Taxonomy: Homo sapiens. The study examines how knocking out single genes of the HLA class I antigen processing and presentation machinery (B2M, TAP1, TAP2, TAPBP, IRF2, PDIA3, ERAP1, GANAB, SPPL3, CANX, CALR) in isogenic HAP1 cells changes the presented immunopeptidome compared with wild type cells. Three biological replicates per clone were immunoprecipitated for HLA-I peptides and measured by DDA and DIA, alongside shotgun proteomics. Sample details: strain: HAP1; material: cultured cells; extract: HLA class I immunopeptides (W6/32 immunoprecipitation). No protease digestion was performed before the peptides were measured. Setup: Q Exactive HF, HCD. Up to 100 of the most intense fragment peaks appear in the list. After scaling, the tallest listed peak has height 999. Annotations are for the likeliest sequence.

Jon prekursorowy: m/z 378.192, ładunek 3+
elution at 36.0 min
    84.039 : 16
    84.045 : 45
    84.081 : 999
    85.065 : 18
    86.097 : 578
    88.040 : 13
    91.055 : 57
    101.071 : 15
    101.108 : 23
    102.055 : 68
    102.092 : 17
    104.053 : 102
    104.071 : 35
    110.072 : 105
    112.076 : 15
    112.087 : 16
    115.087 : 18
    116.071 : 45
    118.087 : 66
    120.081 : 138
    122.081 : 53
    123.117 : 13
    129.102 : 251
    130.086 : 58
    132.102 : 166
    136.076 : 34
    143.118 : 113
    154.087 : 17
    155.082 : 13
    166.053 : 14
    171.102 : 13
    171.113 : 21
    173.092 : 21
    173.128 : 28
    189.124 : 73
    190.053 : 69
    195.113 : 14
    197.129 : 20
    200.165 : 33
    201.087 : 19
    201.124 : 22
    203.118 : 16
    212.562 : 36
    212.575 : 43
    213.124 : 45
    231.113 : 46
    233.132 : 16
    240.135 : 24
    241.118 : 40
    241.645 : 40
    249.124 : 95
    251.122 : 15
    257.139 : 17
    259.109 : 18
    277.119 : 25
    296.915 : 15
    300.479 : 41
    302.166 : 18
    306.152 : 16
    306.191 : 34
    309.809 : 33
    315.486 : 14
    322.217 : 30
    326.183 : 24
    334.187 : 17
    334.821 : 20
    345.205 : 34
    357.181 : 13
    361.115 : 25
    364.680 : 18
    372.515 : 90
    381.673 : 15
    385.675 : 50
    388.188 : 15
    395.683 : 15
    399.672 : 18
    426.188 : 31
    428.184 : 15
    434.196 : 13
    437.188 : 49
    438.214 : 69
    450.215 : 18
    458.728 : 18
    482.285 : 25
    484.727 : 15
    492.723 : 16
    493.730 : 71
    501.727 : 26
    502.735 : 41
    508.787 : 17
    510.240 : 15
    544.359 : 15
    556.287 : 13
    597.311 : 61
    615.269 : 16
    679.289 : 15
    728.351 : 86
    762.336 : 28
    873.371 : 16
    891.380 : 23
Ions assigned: 132.102 is y1 +I | 189.124 is y2 +G | 326.183 is y3 +H | 482.285 is y4 +R | 241.645 is y4^2 | 597.311 is y5 +D | 728.351 is y6 +M | 364.680 is y6^2 | 438.214 is y7^2 +F | 502.735 is y8^2 +E | 171.113 is y2-H2O | 233.132 is y4-NH3^2 | 493.730 is y8-H2O^2 | 240.135 is b2-H2O | 241.118 is b2-NH3 | 388.188 is b3-NH3 | 395.683 is b6-NH3^2 | 492.723 is b8-NH3^2 | 101.108 is a1 | 372.515 is precursor-NH3^3 | 84.045 is immonium E-H2O | 84.081 is immonium K-NH3 | 86.097 is immonium L/I | 88.040 is immonium D | 102.055 is immonium E | 104.053 is immonium M | 110.072 is immonium H | 112.087 is immonium R-NH3 | 120.081 is immonium F
Peptide call: KEFMDRHGI, 0.99
Mods: none
Intensity explained: 58%
Cleavages seen: 8 of 8
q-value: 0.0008
Observed mass: 1131.554 Da
Order not fixed by the main ion series: none